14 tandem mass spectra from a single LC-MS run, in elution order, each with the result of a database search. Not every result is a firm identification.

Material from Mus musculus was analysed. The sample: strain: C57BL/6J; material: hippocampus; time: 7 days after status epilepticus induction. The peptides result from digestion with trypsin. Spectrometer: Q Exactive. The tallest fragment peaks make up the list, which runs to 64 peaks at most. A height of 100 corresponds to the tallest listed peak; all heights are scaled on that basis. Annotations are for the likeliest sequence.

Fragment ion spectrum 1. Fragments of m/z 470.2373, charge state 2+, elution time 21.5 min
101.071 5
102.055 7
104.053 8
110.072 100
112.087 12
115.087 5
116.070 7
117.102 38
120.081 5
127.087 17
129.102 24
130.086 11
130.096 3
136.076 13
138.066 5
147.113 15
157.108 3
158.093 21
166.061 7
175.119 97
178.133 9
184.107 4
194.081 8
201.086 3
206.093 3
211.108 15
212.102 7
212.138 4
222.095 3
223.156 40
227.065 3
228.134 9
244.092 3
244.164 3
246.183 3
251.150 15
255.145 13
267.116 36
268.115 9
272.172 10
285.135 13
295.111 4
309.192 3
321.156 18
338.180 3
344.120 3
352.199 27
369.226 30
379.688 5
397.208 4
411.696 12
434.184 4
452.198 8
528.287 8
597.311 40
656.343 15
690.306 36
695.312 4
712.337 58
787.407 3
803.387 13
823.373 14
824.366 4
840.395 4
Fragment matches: {"175.12": "y1 +R", "272.17": "y2 +P", "369.23": "y3 +P", "597.31": "y6 +GGN", "712.34": "y7 +D", "840.40": "y8 +Q", "228.13": "b2 +VQ", "157.11": "y1-H2O", "158.09": "y1-NH3", "255.15": "y2-NH3", "352.20": "y3-NH3", "695.31": "y7-NH3", "823.37": "y8-NH3", "411.70": "y8-H2O^2", "211.11": "b2-NH3", "344.12": "int(DGGN)", "101.07": "immonium Q", "112.09": "immonium R-NH3"}
Match: VQDGGNPPR
Estimated probability: 0.99
Modified residues: none | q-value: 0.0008 | Organism: Mus musculus

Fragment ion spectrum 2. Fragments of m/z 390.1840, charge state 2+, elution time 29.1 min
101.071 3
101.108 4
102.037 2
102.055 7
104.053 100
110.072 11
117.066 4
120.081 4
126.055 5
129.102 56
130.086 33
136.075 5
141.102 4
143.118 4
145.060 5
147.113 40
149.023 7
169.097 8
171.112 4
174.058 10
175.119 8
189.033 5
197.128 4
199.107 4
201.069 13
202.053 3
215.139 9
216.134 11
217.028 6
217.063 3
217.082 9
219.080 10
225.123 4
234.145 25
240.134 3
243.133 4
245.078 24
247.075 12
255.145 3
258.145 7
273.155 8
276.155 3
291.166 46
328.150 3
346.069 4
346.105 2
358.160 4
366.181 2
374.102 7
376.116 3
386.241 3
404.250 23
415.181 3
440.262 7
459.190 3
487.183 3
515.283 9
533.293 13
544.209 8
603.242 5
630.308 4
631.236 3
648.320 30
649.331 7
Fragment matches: {"147.11": "y1 +K", "234.15": "y2 +S", "291.17": "y3 +G", "404.25": "y4 +L", "533.29": "y5 +E", "648.32": "y6 +D", "247.08": "b2 +MD", "376.12": "b3 +E", "129.10": "y1-H2O", "130.09": "y1-NH3", "216.13": "y2-H2O", "273.16": "y3-H2O", "386.24": "y4-H2O", "515.28": "y5-H2O", "258.15": "y5-H2O^2", "630.31": "y6-H2O", "219.08": "a2", "117.07": "int(GS-CO)", "143.12": "int(LG-CO)", "145.06": "int(GS)", "171.11": "int(LG)", "215.14": "int(EL-CO)", "217.08": "int(DE-CO)", "225.12": "int(EL-H2O)", "243.13": "int(EL)", "245.08": "int(DE)", "358.16": "int(DEL)", "415.18": "int(DELG)", "101.11": "immonium K", "102.06": "immonium E", "104.05": "immonium M"}
Match: MDELGSK
Estimated probability: 0.99
Modified residues: none | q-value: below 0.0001 | Organism: Mus musculus

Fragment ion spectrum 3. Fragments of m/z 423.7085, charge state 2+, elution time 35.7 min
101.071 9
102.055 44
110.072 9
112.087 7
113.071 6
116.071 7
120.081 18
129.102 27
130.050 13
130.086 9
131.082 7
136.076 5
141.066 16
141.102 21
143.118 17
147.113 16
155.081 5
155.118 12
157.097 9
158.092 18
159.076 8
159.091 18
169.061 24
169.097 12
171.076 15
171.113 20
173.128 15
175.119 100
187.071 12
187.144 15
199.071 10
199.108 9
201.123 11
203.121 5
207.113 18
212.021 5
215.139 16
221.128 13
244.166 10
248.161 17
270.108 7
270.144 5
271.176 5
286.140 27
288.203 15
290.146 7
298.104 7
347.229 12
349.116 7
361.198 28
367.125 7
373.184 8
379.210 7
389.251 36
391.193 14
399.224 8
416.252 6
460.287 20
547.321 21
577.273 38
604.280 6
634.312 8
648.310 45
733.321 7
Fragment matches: {"175.12": "y1 +R", "290.15": "y2 +D", "391.19": "y3 +T", "577.27": "y4 +W", "648.31": "y5 +A", "373.18": "y6^2 +P", "199.11": "b2 +TP", "270.14": "b3 +A", "158.09": "y1-NH3", "171.11": "a2", "112.09": "immonium R-NH3", "159.09": "immonium W"}
Match: TPAWTDR
Estimated probability: 0.99
Modified residues: none | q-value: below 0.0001

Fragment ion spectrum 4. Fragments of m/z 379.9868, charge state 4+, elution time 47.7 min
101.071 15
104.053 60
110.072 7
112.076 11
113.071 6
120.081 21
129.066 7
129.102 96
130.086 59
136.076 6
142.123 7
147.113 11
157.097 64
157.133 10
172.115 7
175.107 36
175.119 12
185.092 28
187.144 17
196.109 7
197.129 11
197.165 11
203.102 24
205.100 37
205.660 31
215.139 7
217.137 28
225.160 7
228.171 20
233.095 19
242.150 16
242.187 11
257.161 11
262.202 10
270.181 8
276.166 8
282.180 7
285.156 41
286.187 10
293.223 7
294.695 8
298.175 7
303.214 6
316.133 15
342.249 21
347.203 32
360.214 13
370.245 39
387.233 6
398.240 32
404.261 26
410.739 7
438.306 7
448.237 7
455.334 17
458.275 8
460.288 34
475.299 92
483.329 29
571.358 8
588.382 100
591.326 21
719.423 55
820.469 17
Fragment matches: no assignments
Match: no peptide assigned

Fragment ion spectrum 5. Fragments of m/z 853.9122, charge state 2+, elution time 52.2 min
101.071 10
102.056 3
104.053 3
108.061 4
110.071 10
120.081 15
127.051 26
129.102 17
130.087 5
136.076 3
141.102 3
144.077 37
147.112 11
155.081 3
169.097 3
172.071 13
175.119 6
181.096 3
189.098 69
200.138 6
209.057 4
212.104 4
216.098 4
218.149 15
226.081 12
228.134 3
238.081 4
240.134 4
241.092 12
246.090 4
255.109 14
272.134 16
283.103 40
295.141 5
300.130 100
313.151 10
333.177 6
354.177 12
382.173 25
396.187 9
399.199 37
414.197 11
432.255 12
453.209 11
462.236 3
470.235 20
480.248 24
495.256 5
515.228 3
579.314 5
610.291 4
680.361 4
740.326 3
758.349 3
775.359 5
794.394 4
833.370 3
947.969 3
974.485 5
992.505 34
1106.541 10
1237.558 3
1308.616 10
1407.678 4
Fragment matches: {"147.11": "y1 +K", "1308.62": "y11", "1407.68": "y12 +V", "172.07": "b2 +NG", "300.13": "b3 +Q", "399.20": "b4 +V", "129.10": "y1-H2O", "130.09": "y1-NH3", "283.10": "b3-NH3", "382.17": "b4-NH3", "480.25": "b5-H2O", "144.08": "a2", "272.13": "a3", "200.14": "int(QV-CO)", "212.10": "int(NP)", "228.13": "int(QV)", "101.07": "immonium Q", "102.06": "immonium E", "120.08": "immonium F"}
Match: NGQVVC[+57.0215]SIQENPSFK
Estimated probability: 0.90
Modified residues: carbamidomethylation on C6 | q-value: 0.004 | Organism: Mus musculus

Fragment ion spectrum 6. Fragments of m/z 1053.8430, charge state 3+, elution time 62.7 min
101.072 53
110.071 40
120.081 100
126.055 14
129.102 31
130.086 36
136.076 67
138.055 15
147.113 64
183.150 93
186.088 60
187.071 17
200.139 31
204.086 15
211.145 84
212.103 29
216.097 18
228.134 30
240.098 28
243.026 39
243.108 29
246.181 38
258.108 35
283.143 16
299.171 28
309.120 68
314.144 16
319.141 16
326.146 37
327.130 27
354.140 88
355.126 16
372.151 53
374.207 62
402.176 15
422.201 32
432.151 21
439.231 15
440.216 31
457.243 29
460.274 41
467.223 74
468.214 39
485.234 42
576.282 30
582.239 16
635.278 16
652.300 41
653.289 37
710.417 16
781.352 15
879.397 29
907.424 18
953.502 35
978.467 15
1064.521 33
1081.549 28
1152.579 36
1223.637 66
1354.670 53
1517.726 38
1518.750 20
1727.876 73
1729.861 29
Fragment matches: {"147.11": "y1 +K", "246.18": "y2 +V", "460.27": "y4 +DV", "710.42": "y6 +HI", "953.50": "y8 +EN", "1081.55": "y9 +Q", "1223.64": "y11 +AA", "1354.67": "y12 +M", "1517.73": "y13 +Y", "1727.88": "y15 +PL", "187.07": "b2 +EG", "258.11": "b3 +A", "372.15": "b4 +N", "485.23": "b5 +I", "129.10": "y1-H2O", "130.09": "y1-NH3", "1064.52": "y9-NH3", "240.10": "b3-H2O", "354.14": "b4-H2O", "355.13": "b4-NH3", "467.22": "b5-H2O", "468.21": "b5-NH3", "652.30": "b7-H2O", "653.29": "b7-NH3", "781.35": "b8-NH3", "183.15": "int(PL-CO)", "186.09": "int(AN)", "200.14": "int(NI-CO)", "211.15": "int(PL)", "216.10": "int(QS)", "228.13": "int(NI)", "243.11": "int(QN)", "299.17": "int(ANI)", "314.14": "int(NAQ)", "319.14": "int(NGF)", "374.21": "int(PLY)", "576.28": "int(PLYMA)", "101.07": "immonium Q", "110.07": "immonium H", "120.08": "immonium F", "136.08": "immonium Y"}
Match: EGANINAQSQNGFTPLYMAAQENHIDVVK
Estimated probability: 0.99
Modified residues: none | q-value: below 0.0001 | Organism: Mus musculus

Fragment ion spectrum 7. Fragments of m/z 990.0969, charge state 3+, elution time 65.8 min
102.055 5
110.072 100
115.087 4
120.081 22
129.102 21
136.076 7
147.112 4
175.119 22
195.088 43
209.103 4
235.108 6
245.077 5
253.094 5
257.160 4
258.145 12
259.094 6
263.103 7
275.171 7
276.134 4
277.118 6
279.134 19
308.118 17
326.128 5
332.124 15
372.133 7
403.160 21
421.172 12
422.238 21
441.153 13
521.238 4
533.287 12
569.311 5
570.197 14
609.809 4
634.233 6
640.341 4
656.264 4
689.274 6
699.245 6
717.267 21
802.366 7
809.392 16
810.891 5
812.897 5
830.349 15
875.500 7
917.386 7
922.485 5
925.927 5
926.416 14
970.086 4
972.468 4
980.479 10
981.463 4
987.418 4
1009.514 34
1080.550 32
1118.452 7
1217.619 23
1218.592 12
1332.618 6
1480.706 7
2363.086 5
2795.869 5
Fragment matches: {"175.12": "y1 +R", "533.29": "y4 +MVQ", "809.39": "y6 +FE", "922.49": "y7 +L", "1009.51": "y8 +S", "1080.55": "y9 +A", "1217.62": "y10 +H", "1332.62": "y11 +D", "925.93": "y15^2", "195.09": "b2 +HG", "326.13": "b3 +M", "441.15": "b4 +D", "570.20": "b5 +E", "717.27": "b6 +F", "830.35": "b7 +I", "917.39": "b8 +S", "1118.45": "b10 +SN", "308.12": "b3-H2O", "699.25": "b6-H2O", "689.27": "a6", "209.10": "int(HA)", "235.11": "int(FD-CO)", "245.08": "int(DE)", "253.09": "int(DH)", "263.10": "int(FD)", "277.12": "int(EF)", "372.13": "int(NPC[+57.0215])", "634.23": "int(PC[+57.0215]NFD)", "102.06": "immonium E", "110.07": "immonium H", "120.08": "immonium F"}
Match: HGMDEFISSNPC[+57.0215]NFDHASLFEMVQR
Estimated probability: 0.99
Modified residues: carbamidomethylation on C12 | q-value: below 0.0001 | Organism: Mus musculus

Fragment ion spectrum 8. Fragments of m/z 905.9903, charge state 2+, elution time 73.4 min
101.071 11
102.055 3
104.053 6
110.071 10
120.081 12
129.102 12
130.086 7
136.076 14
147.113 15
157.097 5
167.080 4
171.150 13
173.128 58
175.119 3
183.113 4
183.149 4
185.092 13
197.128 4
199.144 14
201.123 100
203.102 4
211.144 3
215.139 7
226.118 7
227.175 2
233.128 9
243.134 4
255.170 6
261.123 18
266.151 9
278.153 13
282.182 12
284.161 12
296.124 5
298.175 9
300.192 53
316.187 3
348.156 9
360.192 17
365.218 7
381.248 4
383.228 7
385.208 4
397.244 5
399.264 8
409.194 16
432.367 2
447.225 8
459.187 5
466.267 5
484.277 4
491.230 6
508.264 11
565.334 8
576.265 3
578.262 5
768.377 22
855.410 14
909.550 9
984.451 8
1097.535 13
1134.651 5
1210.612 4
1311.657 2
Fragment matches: {"147.11": "y1 +K", "278.15": "y2 +M", "409.19": "y3 +M", "508.26": "y4 +V", "768.38": "y6 +PY", "855.41": "y7 +S", "984.45": "y8 +E", "1097.54": "y9 +L", "1210.61": "y10 +I", "1311.66": "y11 +T", "201.12": "b2 +TV", "300.19": "b3 +V", "399.26": "b4 +V", "129.10": "y1-H2O", "130.09": "y1-NH3", "261.12": "y2-NH3", "491.23": "y4-NH3", "183.11": "b2-H2O", "282.18": "b3-H2O", "381.25": "b4-H2O", "173.13": "a2", "157.10": "int(SP-CO)", "167.08": "int(SP-H2O)", "171.15": "int(VV-CO)", "185.09": "int(SP)", "197.13": "int(TI-H2O)", "199.14": "int(VV)", "203.10": "int(TT)", "215.14": "int(TI)", "227.18": "int(IL)", "243.13": "int(LE)", "298.18": "int(TTI-H2O)", "316.19": "int(TTI)", "348.16": "int(SPY)", "360.19": "int(PYV)", "447.23": "int(SPYV)", "102.06": "immonium E", "104.05": "immonium M", "136.08": "immonium Y"}
Match: TVVVTTILESPYVMMK
Estimated probability: 0.99
Modified residues: none | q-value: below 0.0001 | Organism: Mus musculus

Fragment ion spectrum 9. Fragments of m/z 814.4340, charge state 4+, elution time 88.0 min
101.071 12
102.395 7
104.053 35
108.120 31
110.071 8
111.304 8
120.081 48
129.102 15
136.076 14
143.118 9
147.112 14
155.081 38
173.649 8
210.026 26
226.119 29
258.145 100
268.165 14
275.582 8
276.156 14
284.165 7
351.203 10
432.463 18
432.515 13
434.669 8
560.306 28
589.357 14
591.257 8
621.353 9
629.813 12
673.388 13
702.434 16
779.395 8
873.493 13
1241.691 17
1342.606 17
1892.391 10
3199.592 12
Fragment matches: {"147.11": "y1 +K", "276.16": "y2 +E", "560.31": "y5 +GVQ", "673.39": "y6 +I", "873.49": "y8 +SL", "1241.69": "y12", "621.35": "y12^2", "129.10": "y1-H2O", "258.15": "y2-H2O", "284.17": "a3", "155.08": "int(PG)", "226.12": "int(PQ)", "268.17": "int(PGL)", "101.07": "immonium Q", "104.05": "immonium M", "110.07": "immonium H", "120.08": "immonium F", "136.08": "immonium Y"}
Match: VDPQLVDGHLSYFLGAIGMPGLTSLIGVQEK
Estimated probability: 0.60

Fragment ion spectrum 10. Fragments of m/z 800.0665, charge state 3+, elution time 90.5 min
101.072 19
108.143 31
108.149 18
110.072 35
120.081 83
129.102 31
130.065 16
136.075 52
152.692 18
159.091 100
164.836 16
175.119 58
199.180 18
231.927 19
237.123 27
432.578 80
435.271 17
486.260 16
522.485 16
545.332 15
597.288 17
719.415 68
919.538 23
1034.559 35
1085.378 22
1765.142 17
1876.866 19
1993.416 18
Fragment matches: {"175.12": "y1 +R", "435.27": "y3 +FI", "719.42": "y6 +GQV", "919.54": "y8 +SL", "1034.56": "y9 +D", "237.12": "a2", "101.07": "immonium Q", "120.08": "immonium F", "136.08": "immonium Y", "159.09": "immonium W"}
Match: TYAAC[+57.0215]QDALWALDSLGQVFIR
Estimated probability: 0.90
Modified residues: carbamidomethylation on C5 | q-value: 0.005 | Organism: Mus musculus

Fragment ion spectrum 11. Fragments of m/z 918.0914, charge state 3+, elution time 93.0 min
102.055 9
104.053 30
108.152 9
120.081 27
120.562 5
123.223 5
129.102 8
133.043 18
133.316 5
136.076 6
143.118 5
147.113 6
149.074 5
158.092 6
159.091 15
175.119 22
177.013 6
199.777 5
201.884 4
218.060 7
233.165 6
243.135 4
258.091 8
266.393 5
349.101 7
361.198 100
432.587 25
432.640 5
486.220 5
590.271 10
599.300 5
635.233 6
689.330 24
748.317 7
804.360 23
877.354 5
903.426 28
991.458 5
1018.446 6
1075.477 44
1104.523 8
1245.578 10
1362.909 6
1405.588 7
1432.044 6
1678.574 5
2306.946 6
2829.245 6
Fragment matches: {"175.12": "y1 +R", "361.20": "y2 +W", "590.27": "y4 +ND", "689.33": "y5 +V", "804.36": "y6 +D", "903.43": "y7 +V", "1018.45": "y8 +D", "1075.48": "y9 +G", "1245.58": "y11 +GL", "748.32": "b6", "158.09": "y1-NH3", "233.17": "a2", "218.06": "int(C[+57.0215]G)", "243.14": "int(EL)", "349.10": "int(MC[+57.0215]G)", "486.22": "int(ENEL)", "102.06": "immonium E", "104.05": "immonium M", "120.08": "immonium F", "133.04": "immonium C(cam)", "159.09": "immonium W"}
Match: IFDENELELLMC[+57.0215]GLGDVDVNDWR
Estimated probability: 0.90
Modified residues: carbamidomethylation on C12 | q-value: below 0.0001

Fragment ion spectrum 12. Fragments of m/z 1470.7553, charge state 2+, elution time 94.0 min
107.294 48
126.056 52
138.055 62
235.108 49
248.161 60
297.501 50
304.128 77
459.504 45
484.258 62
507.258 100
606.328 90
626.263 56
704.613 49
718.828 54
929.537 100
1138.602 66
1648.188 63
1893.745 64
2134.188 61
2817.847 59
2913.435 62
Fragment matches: {"248.16": "y2 +TK", "507.26": "y5 +GAM", "606.33": "y6 +V", "929.54": "y9 +PII", "235.11": "b2 +YA", "304.13": "b3-H2O", "484.26": "int(C[+57.0215]PII)"}
Match: YASILMGISNGVGTLSGMVC[+57.0215]PIIVGAMTK
Estimated probability: 0.55

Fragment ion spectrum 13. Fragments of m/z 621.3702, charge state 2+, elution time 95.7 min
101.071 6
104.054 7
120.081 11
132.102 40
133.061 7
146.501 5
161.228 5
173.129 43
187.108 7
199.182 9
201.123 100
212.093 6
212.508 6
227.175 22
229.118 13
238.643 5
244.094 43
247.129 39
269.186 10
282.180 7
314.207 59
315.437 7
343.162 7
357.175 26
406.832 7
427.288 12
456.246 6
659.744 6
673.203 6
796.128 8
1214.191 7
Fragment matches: {"132.10": "y1 +L", "247.13": "y2 +D", "201.12": "b2 +SL", "314.21": "b3 +L", "427.29": "b4 +L", "229.12": "y2-H2O", "173.13": "a2", "199.18": "int(LL-CO)", "227.18": "int(LL)", "244.09": "int(DQ)", "343.16": "int(VDQ)", "357.18": "int(DQL)", "456.25": "int(LVDQ)", "101.07": "immonium Q"}
Match: SLLLVDQLIDL
Estimated probability: 0.99
Modified residues: none | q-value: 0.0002 | Organism: Mus musculus

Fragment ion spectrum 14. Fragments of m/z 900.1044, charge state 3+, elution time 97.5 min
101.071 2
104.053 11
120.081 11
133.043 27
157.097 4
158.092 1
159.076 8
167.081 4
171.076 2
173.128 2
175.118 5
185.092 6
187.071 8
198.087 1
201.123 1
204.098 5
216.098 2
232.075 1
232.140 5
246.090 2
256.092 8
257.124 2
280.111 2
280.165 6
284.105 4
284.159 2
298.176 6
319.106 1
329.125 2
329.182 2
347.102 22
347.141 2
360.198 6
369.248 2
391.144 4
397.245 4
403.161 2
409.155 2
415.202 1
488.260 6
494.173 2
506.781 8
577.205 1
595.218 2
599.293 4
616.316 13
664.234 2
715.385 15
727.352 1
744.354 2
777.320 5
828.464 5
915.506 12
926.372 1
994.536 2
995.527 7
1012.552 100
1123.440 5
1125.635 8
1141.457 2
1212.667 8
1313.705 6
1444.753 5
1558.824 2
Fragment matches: {"175.12": "y1 +R", "232.14": "y2 +G", "360.20": "y3 +Q", "488.26": "y4 +Q", "616.32": "y5 +Q", "715.39": "y6 +V", "828.46": "y7 +L", "915.51": "y8 +S", "1012.55": "y9 +P", "506.78": "y9^2", "1125.64": "y10 +L", "1212.67": "y11 +S", "1313.71": "y12 +T", "1444.75": "y13 +M", "187.07": "b2 +DA", "347.10": "b3 +C[+57.0215]", "494.17": "b4 +F", "595.22": "b5 +T", "926.37": "b8 +SLM", "1141.46": "b10 +NT", "158.09": "y1-NH3", "599.29": "y5-NH3", "994.54": "y9-H2O", "995.53": "y9-NH3", "577.21": "b5-H2O", "664.23": "b6-H2O", "777.32": "b7-H2O", "1123.44": "b10-H2O", "159.08": "a2", "319.11": "a3", "157.10": "int(PS-CO)", "167.08": "int(PS-H2O)", "173.13": "int(SL-CO)", "185.09": "int(PS)", "198.09": "int(NT-H2O)", "201.12": "int(SL)", "216.10": "int(NT)", "232.08": "int(AC[+57.0215])", "246.09": "int(MN)", "257.12": "int(QQ)", "280.17": "int(SLP-H2O)", "298.18": "int(SLP)", "329.13": "int(MNT-H2O)", "329.18": "int(NTL)", "347.14": "int(MNT)", "391.14": "int(C[+57.0215]FT-H2O)", "397.25": "int(PSLV)", "409.16": "int(C[+57.0215]FT)", "101.07": "immonium Q", "104.05": "immonium M", "120.08": "immonium F", "133.04": "immonium C(cam)"}
Match: DAC[+57.0215]FTSLMNTLMTSLPSLVQQQGR
Estimated probability: 0.99
Modified residues: carbamidomethylation on C3 | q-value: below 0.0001 | Organism: Mus musculus